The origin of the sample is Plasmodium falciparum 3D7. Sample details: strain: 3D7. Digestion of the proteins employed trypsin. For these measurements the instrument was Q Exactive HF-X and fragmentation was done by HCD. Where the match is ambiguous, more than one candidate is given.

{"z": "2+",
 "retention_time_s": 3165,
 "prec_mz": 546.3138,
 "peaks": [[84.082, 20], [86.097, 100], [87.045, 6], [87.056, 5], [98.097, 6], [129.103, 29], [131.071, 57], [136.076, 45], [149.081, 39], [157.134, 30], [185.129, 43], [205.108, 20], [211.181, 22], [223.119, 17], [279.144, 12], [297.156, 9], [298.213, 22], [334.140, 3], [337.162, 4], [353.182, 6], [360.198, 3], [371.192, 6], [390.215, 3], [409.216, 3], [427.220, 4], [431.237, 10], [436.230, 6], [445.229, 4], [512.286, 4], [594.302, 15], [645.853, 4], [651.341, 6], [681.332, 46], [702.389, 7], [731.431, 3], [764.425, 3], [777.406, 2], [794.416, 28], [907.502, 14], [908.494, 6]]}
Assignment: ALLLSYAQGR (99%)
PTMs: none
Precursor error: -0.4 ppm
Bonds covered: 6 of 9
Precursor neutral mass: 1090.613 Da
Stretches of unproven order: A1-L2, Q8-R10
Fragment ions:
ion	m/z
y(3)	360.198
y(4)	431.237
y(5)	594.302
y(6)	681.332
y(7)	794.416
y(8)	907.502
b(2)	185.129
b(3)	298.213
a(2)	157.134
imm. L/I	86.097
imm. Y	136.076